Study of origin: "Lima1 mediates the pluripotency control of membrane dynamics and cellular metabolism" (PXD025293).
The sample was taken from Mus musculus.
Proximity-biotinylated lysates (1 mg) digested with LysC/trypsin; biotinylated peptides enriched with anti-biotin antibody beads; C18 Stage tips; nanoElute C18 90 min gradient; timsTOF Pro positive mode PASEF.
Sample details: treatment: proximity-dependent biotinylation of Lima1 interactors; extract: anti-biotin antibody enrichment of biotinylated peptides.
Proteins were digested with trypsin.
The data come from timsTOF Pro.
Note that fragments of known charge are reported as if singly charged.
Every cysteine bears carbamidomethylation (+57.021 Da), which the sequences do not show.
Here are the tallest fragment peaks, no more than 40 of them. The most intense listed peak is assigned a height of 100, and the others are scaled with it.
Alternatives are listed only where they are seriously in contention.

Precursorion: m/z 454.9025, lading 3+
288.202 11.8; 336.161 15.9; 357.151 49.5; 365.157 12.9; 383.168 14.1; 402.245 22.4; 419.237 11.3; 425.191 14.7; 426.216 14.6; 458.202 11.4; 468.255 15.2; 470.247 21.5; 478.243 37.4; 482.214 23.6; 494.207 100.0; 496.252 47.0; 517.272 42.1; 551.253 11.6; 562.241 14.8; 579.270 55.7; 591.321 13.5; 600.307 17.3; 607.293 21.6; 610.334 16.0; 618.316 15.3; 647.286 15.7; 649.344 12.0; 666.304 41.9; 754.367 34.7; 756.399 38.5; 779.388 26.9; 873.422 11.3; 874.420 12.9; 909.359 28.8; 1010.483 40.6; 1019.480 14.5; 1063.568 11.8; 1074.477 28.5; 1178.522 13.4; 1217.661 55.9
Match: HSASLIFLHGSGH [confident, 99%]
Elemental formula: C61H91N19O17
Bonds covered: 7 of 12
Source protein: Lysophospholipase-like protein 1 (Lyplal1, Q3UFF7)
Protein positions: 21-33
Protein's organism: Mus musculus
Order not fixed by the main ion series: H1-S4, S11-H13
Peak labels: 357.151 y4; 365.157 b4-H2O; 383.168 b4; 468.255 a5; 478.243 b5-H2O; 494.207 y5; 496.252 b5; 591.321 b6-H2O; 607.293 y6; 754.367 y7; 756.399 b7; 1063.568 b10